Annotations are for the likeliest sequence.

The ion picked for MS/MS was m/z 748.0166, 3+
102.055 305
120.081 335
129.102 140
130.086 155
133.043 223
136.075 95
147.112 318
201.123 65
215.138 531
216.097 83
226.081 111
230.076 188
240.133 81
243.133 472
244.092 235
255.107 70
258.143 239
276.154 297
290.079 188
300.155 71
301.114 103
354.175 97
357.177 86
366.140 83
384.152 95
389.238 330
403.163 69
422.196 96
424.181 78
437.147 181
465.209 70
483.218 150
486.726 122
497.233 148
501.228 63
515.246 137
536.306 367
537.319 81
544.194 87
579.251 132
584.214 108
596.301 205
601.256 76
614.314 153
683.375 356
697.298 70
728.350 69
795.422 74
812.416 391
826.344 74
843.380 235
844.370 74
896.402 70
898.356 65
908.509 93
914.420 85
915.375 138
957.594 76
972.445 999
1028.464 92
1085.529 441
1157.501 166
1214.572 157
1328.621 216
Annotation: 147.112: y(1) +K | 276.154: y(2) +E | 389.238: y(3) +L | 536.306: y(4) +F | 683.375: y(5) +F | 812.416: y(6) +E | 972.445: y(7) +C(cam) | 486.726: y(7)++ | 1085.529: y(8) +L | 1214.572: y(9) +E | 1328.621: y(10) +N | 243.133: b(2) +IE | 300.155: b(3) +G | 357.177: b(4) +G | 515.246: b(6) +GT | 614.314: b(7) +V | 728.350: b(8) +N | 843.380: b(9) +D | 914.420: b(10) +A | 1028.464: b(11) +N | 1157.501: b(12) +E | 129.102: y(1)-H2O | 130.086: y(1)-NH3 | 258.143: y(2)-H2O | 497.233: b(6)-H2O | 596.301: b(7)-H2O | 896.402: b(10)-H2O | 215.138: a(2) | 201.123: int. TV | 216.097: int. GGT | 226.081: int. NE-H2O | 230.076: int. ND | 244.092: int. NE | 290.079: int. C(cam)E | 301.114: int. NDA | 403.163: int. ELC(cam) | 437.147: int. C(cam)EF | 584.214: int. C(cam)EFF | 102.055: immonium E | 120.081: immonium F | 133.043: immonium C(cam)
Candidates, best first:
- IEGGGTVNDANELC(cam)EFFLEK	confident, 99%
Mods: carbamidomethylation on C14
Molecular formula: C97H148N24O35S
Precursor error: +0.9 ppm
Share of listed intensity explained: 82%
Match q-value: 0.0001
Precursor neutral mass: 2241.028 Da
Stretches of unproven order: I1-E2, G5-T6

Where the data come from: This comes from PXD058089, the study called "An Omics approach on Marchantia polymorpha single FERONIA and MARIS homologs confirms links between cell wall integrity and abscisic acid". The material is from Marchantia polymorpha. Peptides were produced with trypsin as the protease. How were the spectra acquired? On Q Exactive Plus, using HCD.